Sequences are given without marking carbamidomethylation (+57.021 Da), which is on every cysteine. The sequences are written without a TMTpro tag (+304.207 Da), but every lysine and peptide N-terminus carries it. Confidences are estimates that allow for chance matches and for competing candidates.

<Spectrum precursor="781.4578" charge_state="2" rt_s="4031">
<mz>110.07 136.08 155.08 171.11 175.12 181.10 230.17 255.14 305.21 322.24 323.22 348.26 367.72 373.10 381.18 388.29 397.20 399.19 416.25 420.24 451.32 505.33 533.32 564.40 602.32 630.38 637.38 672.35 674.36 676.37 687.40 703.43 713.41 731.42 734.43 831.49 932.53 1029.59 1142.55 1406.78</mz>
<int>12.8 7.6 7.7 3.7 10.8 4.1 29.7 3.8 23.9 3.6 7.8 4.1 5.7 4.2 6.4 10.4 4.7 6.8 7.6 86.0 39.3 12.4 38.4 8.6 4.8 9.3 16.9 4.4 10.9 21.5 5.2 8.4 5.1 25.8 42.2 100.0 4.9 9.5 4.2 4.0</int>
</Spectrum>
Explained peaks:
int PG	155.08
cleaved tag	305.21
y4 2+	367.72
int PPGE	381.18
y5 2+	416.25
b1	420.24
y1	451.32
a2	505.33
b2	533.32
b3	630.38
y3	637.38
a4	703.43
b4-H2O	713.41
b4	731.42
y4	734.43
y5	831.49
y6	932.53
y7	1029.59
Proposed peptide: DLPTPPGEK
Confidence: 0.99
Other contenders: nothing close
Molecular formula: C58[13C]14H118N12[15N]4O21; Error: +0.1 ppm; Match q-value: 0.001; From protein: Valine--tRNA ligase (Vars1, Q9Z1Q9); Position in protein: 280-288; Organism: Mus musculus; Specificity: one end was not made by the enzyme; Order not fixed by the main ion series: G7-E8

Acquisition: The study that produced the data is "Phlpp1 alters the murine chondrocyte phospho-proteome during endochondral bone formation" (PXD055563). The sample is from Mus musculus. Experimental condition: material: chondrocytes; extract: total protein (unenriched); fraction: 12. The protease used was trypsin. The experiment used Orbitrap Fusion Lumos as its mass spectrometer.